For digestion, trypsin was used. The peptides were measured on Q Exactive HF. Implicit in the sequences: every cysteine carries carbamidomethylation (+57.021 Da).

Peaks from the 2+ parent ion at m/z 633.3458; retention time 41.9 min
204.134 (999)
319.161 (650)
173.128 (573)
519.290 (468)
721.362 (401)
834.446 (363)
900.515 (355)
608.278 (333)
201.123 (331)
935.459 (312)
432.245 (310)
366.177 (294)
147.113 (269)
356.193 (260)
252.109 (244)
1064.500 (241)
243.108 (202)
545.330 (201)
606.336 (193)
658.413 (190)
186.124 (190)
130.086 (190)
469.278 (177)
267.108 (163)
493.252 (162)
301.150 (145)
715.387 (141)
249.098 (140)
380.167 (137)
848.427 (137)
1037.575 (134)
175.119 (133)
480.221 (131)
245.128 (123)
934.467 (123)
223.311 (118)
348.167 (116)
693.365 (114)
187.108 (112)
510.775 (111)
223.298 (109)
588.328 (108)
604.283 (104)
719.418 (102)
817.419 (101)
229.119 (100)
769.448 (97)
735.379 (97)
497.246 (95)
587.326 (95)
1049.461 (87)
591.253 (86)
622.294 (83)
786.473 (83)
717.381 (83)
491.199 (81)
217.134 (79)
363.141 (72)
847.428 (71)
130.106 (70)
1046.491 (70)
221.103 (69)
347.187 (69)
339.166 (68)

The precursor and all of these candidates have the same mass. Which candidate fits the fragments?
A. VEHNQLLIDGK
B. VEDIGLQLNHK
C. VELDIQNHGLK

The answer is A. Match counts for b and y ions: 16 for A, 4 for B and 4 for C.

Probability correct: 99%
Peak annotations: 147.113 = y1; 204.134 = y2; 319.161 = y3; 432.245 = y4; 545.330 = y5; 658.413 = y6; 786.473 = y7; 900.515 = y8; 1037.575 = y9; 519.290 = y9++; 229.119 = b2; 366.177 = b3; 480.221 = b4; 608.278 = b5; 721.362 = b6; 834.446 = b7; 130.086 = y1-NH3; 186.124 = y2-H2O; 187.108 = y2-NH3; 301.150 = y3-H2O; 769.448 = y7-NH3; 510.775 = y9-NH3++; 348.167 = b3-H2O; 591.253 = b5-NH3; 817.419 = b7-NH3; 201.123 = a2; 693.365 = a6; 243.108 = internal NQ; 249.098 = internal EH-H2O; 252.109 = internal HN; 267.108 = internal EH; 356.193 = internal NQL; 380.167 = internal HNQ; 469.278 = internal NQLL; 493.252 = internal HNQL